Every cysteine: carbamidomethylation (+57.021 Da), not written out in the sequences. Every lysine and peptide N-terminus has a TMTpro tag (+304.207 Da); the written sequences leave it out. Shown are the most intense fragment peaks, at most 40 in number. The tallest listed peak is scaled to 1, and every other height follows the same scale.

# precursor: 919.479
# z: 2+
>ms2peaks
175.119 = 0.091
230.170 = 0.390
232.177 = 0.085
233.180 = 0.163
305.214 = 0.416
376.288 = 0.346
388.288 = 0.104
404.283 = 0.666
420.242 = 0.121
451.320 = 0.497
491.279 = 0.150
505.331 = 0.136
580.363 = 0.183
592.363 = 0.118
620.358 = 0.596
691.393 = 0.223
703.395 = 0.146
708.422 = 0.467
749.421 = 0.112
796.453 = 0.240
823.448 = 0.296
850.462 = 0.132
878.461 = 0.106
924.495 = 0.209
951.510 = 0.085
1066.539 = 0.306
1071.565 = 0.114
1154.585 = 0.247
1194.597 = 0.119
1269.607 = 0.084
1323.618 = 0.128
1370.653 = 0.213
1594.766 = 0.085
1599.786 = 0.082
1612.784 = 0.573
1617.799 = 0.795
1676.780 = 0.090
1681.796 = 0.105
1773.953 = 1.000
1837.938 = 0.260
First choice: VTDM[Oxidation]FTDQEK
Match confidence: 0.99
Other contenders: none
Mods: oxidation on M4
Chemical formula: C67[13C]14H130N14[15N]4O27S
Intensity explained: 49%
Backbone bonds with an ion: 9 of 9
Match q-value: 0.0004
From protein: Coiled-coil domain-containing protein 90B, mitochondrial (CCDC90B, Q9GZT6)
Residues the ladder does not order: none
Identified fragments: tag ion at 305.21, a1 at 376.29, b1 at 404.28, y1 at 451.32, b2 at 505.33, y2 at 580.36, a3 at 592.36, b3 at 620.36, y3-NH3 at 691.39, b4-CH4SO at 703.40, y3 at 708.42, y4 at 823.45, b5-CH4SO at 850.46, y5 at 924.50, b6-CH4SO at 951.51, b7-CH4SO at 1066.54, y6 at 1071.57, b8-CH4SO at 1194.60

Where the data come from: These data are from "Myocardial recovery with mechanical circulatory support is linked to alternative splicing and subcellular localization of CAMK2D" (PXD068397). Source organism: Homo sapiens. Proteins were digested with trypsin. The instrument was Q Exactive HF-X. Where isotope peaks gave a fragment's charge, it was converted to its singly charged m/z.